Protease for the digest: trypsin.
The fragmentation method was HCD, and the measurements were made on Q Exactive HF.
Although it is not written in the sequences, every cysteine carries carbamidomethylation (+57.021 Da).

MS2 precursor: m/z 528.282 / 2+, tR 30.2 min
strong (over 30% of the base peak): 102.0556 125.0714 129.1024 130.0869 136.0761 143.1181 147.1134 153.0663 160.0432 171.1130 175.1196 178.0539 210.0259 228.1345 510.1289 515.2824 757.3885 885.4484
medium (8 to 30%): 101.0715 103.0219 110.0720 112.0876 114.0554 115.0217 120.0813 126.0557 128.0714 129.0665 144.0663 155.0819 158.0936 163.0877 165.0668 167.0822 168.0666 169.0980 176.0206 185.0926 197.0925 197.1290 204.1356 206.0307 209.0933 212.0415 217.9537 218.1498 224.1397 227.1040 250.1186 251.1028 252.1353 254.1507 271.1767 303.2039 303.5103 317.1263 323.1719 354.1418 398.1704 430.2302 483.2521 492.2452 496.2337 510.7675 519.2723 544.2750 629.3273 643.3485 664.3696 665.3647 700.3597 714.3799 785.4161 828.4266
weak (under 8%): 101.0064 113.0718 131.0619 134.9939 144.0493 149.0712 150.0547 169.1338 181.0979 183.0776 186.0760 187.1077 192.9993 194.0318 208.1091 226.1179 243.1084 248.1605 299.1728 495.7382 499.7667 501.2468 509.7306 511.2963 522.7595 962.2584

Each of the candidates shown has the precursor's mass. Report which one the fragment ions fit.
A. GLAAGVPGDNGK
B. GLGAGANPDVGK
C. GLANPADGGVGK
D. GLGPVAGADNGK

Candidate B. Matches among the b and y ions: 5 for A, 13 for B, 7 for C and 7 for D.

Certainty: confident, 99%
Labelled peaks: {"129.1024": "y1-H2O+", "130.0869": "y1-NH3+", "143.1181": "a2+", "147.1134": "y1+", "171.1130": "b2+", "187.1077": "y2-NH3+", "204.1356": "y2+", "228.1345": "b3+", "243.1084": "GAN internal", "271.1767": "a4+", "299.1728": "b4+", "303.2039": "y3+", "398.1704": "ANPD internal", "499.7667": "y11++", "515.2824": "y5+", "519.2723": "prec-H2O++", "629.3273": "y6+", "700.3597": "y7+", "757.3885": "y8+", "828.4266": "y9+", "885.4484": "y10+"}